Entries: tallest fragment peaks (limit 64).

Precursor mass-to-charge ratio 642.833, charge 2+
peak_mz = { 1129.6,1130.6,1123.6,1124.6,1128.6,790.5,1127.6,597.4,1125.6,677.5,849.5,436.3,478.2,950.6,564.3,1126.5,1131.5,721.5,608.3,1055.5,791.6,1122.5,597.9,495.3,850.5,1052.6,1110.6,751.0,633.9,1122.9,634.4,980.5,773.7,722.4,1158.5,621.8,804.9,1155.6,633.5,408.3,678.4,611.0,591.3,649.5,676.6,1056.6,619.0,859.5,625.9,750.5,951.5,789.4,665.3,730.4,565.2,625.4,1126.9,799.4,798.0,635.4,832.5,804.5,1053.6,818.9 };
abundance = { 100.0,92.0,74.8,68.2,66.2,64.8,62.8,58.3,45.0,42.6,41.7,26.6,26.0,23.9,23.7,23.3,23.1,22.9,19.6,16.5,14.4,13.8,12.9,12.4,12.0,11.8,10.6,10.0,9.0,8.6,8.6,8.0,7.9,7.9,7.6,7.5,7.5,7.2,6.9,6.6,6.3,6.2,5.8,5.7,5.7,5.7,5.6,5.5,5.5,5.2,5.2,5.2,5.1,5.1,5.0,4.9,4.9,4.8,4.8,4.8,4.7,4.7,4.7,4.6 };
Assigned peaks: a1 (408.3) | b1 (436.3) | y3-NH3 (478.2) | y3 (495.3) | b2 (564.3) | b2 13C (565.2) | y4-NH3 (591.3) | y4 (608.3) | precursor-H2O++ (633.9) | a3 (649.5) | b3 (677.5) | b3 13C (678.4) | y5 (721.5) | y5 13C (722.4) | b4 (790.5) | b4 13C (791.6) | y6-NH3 (832.5) | y6 (849.5) | y6 13C (850.5) | b5 (950.6) | b5 13C (951.5) | b6 (1110.6)
Likeliest peptide: (tmtpro)-MQIIC(cam)C(cam)R [confident]
Mods: a TMTpro tag on the N-terminus, carbamidomethylation on C5 and carbamidomethylation on C6 | Chemical formula: C46[13C]7H94N14[15N]2O14S3 | Matched intensity: 32% | Bond coverage: 6 of 6

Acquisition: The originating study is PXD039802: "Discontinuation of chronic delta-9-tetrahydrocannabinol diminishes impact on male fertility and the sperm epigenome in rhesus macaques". The sample was sourced from Macaca mulatta. Recorded for this sample: run type: fraction series; material: seminal fluid; mixed conditions: pre-THC, moderate THC, heavy THC and post-discontinuation samples plus pooled reference. Digestion of the proteins employed trypsin. Mass spectrometer used: Orbitrap Fusion. Fragment masses are of low resolution, good to about 0.5 m/z.